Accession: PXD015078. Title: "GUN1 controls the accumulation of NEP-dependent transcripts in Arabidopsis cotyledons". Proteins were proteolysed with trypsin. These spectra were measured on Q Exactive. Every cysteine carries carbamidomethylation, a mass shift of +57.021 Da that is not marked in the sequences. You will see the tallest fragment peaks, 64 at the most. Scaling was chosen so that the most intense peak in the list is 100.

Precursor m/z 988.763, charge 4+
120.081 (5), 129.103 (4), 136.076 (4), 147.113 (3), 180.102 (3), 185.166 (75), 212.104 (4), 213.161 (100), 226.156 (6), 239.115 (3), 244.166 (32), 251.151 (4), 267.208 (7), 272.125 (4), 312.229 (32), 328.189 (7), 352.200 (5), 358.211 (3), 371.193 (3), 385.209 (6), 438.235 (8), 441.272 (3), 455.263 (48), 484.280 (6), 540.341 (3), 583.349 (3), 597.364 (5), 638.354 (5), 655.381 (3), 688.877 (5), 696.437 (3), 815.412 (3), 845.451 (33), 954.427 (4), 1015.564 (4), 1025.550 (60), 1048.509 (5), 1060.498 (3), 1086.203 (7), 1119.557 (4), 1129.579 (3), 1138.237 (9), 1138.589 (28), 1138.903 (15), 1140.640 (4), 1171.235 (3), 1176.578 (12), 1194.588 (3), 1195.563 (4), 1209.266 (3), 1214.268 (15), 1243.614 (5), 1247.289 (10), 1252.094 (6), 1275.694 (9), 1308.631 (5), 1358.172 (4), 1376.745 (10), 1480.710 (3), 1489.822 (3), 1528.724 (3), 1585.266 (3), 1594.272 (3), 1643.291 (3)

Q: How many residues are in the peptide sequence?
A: It contains 34 residues.

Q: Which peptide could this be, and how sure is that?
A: VLVLDGVIQLTERDECAYQEMITHLPLCSIPNPK
Probability correct: 0.99

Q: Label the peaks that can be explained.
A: 147.11: y1, 244.17: y2, 358.21: y3, 455.26: y4, 655.38: y6, 328.19: y6++, 815.41: y7, 1025.55: y9, 1275.69: y11, 638.35: y11++, 1376.75: y12, 688.88: y12++, 1489.82: y13, 1048.51: y26+++, 1086.20: y27+++, 1138.24: y29+++, 1176.58: y30+++, 1214.27: y31+++, 1247.29: y32+++, 213.16: b2, 312.23: b3, 540.34: b5, 597.36: b6, 696.44: b7, 129.10: y1-H2O, 226.16: y2-H2O, 438.24: y4-NH3, 185.17: a2, 212.10: PN internal, 239.12: TH internal, 251.15: HL internal, 272.13: DGV internal, 352.20: ITH internal, 385.21: VLDG internal, 441.27: LVLD internal, 136.08: imm(Y)

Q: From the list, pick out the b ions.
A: b2, b3, b5, b6 and b7.

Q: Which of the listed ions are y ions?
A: y1, y2, y3, y4, y6, y7, y9, y11, y12, y13, y26, y27, y29, y30, y31 and y32.